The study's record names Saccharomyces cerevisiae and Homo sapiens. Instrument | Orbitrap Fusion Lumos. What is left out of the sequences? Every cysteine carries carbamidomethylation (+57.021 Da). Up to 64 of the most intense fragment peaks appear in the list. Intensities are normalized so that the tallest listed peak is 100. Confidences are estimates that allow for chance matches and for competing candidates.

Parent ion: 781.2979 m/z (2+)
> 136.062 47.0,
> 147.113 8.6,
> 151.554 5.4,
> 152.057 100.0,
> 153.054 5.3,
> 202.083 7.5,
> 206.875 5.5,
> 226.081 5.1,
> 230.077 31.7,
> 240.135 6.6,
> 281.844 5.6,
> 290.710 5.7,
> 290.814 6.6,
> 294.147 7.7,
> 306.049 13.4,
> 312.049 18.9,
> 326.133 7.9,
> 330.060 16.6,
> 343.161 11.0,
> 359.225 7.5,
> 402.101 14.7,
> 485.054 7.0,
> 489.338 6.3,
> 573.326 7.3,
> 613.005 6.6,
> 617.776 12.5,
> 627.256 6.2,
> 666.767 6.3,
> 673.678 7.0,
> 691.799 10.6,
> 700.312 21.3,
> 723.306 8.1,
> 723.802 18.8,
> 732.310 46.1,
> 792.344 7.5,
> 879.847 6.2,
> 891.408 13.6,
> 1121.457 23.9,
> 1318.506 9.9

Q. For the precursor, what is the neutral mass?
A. Computed: 1560.581 Da. Method: (m/z − 1.00728) × 2.

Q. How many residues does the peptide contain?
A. Peptide length = 12 residues.

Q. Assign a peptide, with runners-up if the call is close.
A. NDLDDVS[+79.9663]HYEM[+15.9949]K
Assignment confidence: very high

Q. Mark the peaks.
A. precursor-H3PO4^2+ (732.31), b2 (230.08), y9-H3PO4 (1121.46), y7-H3PO4 (891.41), y10-H3PO4^2+ (617.78), b3 (343.16), y1 (147.11), y5 (723.31), b3-NH3 (326.13), y2 (294.15), y6-H3PO4 (792.34), a2 (202.08), y10^2+ (666.77)

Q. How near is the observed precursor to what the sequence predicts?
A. By calculation the m/z is 781.2975, which means an error of +0.6 ppm.

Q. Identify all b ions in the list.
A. b2 and b3.

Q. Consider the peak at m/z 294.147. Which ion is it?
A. For m/z 294.147, the assignment is y2: the last 2 residues (MK), charge 1+.